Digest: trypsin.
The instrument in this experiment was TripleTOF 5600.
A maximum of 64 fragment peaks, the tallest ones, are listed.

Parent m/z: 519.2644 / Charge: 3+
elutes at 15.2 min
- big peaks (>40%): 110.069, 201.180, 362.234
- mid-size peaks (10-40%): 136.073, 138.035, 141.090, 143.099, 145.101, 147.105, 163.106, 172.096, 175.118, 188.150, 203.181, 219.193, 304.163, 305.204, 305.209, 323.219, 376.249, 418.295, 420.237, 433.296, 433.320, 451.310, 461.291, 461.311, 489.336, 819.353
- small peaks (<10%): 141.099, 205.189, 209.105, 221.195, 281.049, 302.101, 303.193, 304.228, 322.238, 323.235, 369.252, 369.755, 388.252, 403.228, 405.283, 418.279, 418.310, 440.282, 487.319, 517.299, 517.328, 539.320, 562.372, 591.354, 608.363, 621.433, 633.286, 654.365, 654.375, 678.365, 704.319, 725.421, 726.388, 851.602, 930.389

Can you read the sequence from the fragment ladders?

The neutral mass calculated from the precursor m/z 519.2644 and charge 3+ is 1554.771 Da.

y-ion series, C-terminus onward, starting at 19.018 (water plus a proton):
y1 175.118: +156.100 = R
y2 304.163: +129.045 = E
y ion 633.286: +329.123 = a gap that this step does not resolve
y ion 704.319: +71.033 = A
y ion 819.353: +115.034 = D
How far from the last y ion to MH+? 736.43 = a gap that this step does not resolve

b ladder from the N-terminus, baseline proton = 1.007:
b1 362.234: +361.227 = G with the terminal +304.21
b2 461.311: +99.077 = V
b3 608.363: +147.052 = F

b 608.363 plus y 819.353 differs from the neutral mass plus two protons by 129.07 = E

What the steps support is [+304.2054]-GVFEDA[329.123]ER; they leave the rest open.

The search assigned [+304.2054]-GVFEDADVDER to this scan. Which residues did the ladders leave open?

- DVD: calculated 329.122, observed 329.123
Calculated mass 1554.747 Da; observed 1554.771 Da.

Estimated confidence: 0.99
Peak annotations:
175.118  y1
304.163  y2
362.234  b1
461.311  b2
608.363  b3
633.286  y5
704.319  y6
819.353  y7
930.389  y8-H2O